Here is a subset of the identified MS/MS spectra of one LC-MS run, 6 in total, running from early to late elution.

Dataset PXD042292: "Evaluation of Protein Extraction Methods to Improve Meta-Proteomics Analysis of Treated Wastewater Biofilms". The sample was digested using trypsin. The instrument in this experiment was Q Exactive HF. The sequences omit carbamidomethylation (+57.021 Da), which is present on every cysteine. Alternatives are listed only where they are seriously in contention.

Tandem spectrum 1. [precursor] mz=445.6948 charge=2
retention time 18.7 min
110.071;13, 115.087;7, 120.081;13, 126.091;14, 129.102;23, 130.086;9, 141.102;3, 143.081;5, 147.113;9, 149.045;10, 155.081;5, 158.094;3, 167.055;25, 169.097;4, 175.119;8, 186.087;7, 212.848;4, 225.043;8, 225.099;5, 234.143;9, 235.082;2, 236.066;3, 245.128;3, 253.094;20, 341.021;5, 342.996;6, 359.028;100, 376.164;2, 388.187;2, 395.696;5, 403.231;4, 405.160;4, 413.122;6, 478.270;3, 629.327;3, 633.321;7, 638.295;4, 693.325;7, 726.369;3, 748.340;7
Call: DHCPFSK
Match confidence: firm, 99%
Calculated monoisotopic mass: 889.3752 Da; Bond coverage: 5 of 6; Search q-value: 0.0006
Assigned peaks: 110.071 [imm(H)]; 120.081 [imm(F)]; 129.102 [y1-H2O]; 130.086 [y1-NH3]; 147.113 [y1]; 225.099 [a2]; 234.143 [y2]; 235.082 [b2-H2O]; 253.094 [b2]; 388.187 [y6^2+]; 405.160 [CPF internal]; 413.122 [b3]; 478.270 [y4]; 638.295 [y5]

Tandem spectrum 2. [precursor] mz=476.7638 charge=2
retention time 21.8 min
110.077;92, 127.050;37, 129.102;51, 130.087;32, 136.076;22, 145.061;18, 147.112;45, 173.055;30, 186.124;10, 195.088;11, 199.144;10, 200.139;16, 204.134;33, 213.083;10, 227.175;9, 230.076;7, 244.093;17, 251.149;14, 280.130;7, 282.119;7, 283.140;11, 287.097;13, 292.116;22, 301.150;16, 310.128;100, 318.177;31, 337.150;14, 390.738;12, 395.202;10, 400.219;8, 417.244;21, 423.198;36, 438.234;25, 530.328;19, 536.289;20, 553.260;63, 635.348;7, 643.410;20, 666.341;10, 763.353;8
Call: DGHLIVNGK
Match confidence: firm, 99%
Calculated monoisotopic mass: 951.5138 Da; Bond coverage: 7 of 8; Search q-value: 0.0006
Assigned peaks: 129.102 [y1-H2O]; 130.087 [y1-NH3]; 145.061 [a2]; 147.112 [y1]; 173.055 [b2]; 186.124 [y2-H2O]; 204.134 [y2]; 282.119 [a3]; 301.150 [y3-NH3]; 318.177 [y3]; 390.738 [y7^2+]; 395.202 [b8-NH3^2+]; 400.219 [y4-NH3]; 417.244 [y4]; 423.198 [b4]; 530.328 [y5]; 536.289 [b5]; 635.348 [b6]; 643.410 [y6]

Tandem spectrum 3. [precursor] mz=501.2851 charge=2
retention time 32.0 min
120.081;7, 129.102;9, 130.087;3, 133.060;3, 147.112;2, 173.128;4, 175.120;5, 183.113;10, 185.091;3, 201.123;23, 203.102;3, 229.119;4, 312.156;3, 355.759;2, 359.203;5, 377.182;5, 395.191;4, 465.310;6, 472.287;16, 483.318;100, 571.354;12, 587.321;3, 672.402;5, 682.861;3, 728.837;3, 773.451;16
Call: EVTTVISPR
Match confidence: firm, 99%
Calculated monoisotopic mass: 1000.5553 Da; Bond coverage: 6 of 8; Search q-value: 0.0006
Assigned peaks: 175.120 [y1]; 201.123 [a2]; 229.119 [b2]; 312.156 [b3-H2O]; 359.203 [y3]; 472.287 [y4]; 571.354 [y5]; 672.402 [y6]; 773.451 [y7]

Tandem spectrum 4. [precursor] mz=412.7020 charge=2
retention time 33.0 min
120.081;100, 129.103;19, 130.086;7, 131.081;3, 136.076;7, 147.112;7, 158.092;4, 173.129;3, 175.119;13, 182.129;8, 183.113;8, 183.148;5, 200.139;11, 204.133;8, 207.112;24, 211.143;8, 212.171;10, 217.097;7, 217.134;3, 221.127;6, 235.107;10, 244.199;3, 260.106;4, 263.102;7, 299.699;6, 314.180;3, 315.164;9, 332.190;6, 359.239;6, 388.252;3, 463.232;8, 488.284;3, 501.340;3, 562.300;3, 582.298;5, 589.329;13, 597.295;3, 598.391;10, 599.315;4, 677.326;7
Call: FDVMQGK
Match confidence: firm, 99%
Calculated monoisotopic mass: 823.3898 Da; Bond coverage: 6 of 6; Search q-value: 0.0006
Assigned peaks: 120.081 [imm(F)]; 129.103 [y1-H2O]; 130.086 [y1-NH3]; 147.112 [y1]; 204.133 [y2]; 235.107 [a2]; 260.106 [MQ internal]; 263.102 [b2]; 314.180 [y3-H2O]; 315.164 [y3-NH3]; 332.190 [y3]; 463.232 [y4]; 562.300 [y5]; 677.326 [y6]

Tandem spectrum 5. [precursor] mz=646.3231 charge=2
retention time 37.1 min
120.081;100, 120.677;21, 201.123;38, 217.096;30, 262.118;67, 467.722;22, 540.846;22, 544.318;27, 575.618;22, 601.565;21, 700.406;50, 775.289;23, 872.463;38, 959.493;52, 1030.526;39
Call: FNASGDGVAQLGR
Match confidence: good, 90%
Calculated monoisotopic mass: 1290.6317 Da; Bond coverage: 5 of 12; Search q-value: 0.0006
Assigned peaks: 120.081 [imm(F)]; 262.118 [b2]; 544.318 [y5]; 700.406 [y7]; 872.463 [y9]; 959.493 [y10]; 1030.526 [y11]

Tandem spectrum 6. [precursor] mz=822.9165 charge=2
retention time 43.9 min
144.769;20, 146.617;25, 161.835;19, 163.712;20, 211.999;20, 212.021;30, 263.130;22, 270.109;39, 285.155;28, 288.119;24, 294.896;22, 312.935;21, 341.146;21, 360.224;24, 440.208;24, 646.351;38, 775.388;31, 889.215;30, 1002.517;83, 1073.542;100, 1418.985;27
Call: DATANVAGAVESGAANVK
Match confidence: good, 90%
Calculated monoisotopic mass: 1643.8115 Da; Bond coverage: 6 of 17; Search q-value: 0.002
Assigned peaks: 270.109 [b3-H2O]; 285.155 [ANV internal]; 288.119 [b3]; 341.146 [b4-H2O]; 360.224 [y3]; 646.351 [y7]; 775.388 [y8]; 1002.517 [y11]; 1073.542 [y12]